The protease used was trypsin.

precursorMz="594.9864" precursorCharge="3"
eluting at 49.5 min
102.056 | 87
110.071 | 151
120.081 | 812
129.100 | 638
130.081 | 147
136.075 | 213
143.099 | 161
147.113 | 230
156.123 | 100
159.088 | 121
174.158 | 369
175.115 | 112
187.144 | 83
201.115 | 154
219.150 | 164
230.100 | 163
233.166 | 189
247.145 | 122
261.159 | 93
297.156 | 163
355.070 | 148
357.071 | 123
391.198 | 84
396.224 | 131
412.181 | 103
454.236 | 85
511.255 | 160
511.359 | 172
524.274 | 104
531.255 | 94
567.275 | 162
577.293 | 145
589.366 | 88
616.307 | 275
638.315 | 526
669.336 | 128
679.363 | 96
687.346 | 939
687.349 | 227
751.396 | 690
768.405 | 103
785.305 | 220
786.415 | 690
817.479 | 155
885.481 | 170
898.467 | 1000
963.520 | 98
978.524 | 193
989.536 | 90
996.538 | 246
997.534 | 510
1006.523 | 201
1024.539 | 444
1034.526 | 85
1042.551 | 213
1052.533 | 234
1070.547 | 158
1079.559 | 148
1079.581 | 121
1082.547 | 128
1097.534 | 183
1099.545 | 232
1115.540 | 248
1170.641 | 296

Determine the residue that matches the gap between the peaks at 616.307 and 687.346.
Subtraction gives 71.039, which matches the residue mass of alanine (A) (71.037).

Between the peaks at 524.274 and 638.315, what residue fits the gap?
A difference of 114.041 is observed; it matches asparagine (N), residue mass 114.043.

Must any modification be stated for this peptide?
No modification to report.

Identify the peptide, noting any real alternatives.
FKDPGAAVVFINDYVK
Probability: 99%

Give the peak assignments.
147.11 (y1), 524.27 (y4), 638.32 (y5), 751.40 (y6), 898.47 (y7), 997.53 (y8), 391.20 (b3), 616.31 (b6), 687.35 (b7), 786.42 (b8), 885.48 (b9), 1079.58 (y9-NH3), 669.34 (b7-H2O), 768.41 (b8-H2O), 219.15 (internal VF-CO), 233.17 (internal FI-CO), 247.15 (internal VF), 261.16 (internal FI), 297.16 (internal PGAA), 396.22 (internal PGAAV), 120.08 (imm F), 136.08 (imm Y)

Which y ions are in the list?
y1, y4, y5, y6, y7 and y8.

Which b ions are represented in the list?
b3, b6, b7, b8 and b9.